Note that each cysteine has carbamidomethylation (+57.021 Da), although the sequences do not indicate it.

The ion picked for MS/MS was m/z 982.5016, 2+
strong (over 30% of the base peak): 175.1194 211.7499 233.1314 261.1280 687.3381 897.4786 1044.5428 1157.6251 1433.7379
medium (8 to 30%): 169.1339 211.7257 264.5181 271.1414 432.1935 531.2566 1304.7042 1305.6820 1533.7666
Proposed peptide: M(+15.99)IGNVEFIFPLPGSGVDR
Estimated probability: 99%
Runners-up: none close
PTMs: oxidation on M1; Chemical formula: C89H138N22O26S; Precursor error: +0.7 ppm; Bonds covered: 9 of 17; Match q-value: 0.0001; Protein: Outer membrane protein assembly factor BamA (bamA, Q0KA24); Residues the ladder does not order: M1-I2, G3-N4, P10-L11, P12-D17
Matched peaks: y(9) = 897.48 | a(2) = 233.13 | y(10) = 1044.54 | y(13) = 1433.74 | y(1) = 175.12 | y(7) = 687.34 | y(11) = 1157.63 | b(2) = 261.13 | b(5) = 531.26 | y(12) = 1304.70 | b(4) = 432.19 | GNV internal = 271.14

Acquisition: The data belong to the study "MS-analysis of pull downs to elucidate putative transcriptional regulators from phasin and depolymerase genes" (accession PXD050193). The sample was prepared from Cupriavidus necator H16. Sample conditions: strain: Re2058/pCB113 (derived from H16); material: promoter pull-down eluate from crude protein extract; medium: mineral salts medium with canola oil and urea; treatment: promoter DNA pull-down. The protease here was trypsin. Data were collected on Q Exactive HF. Peaks come from MaxQuant's processed lists, in which most multiply charged fragments are given as 1+.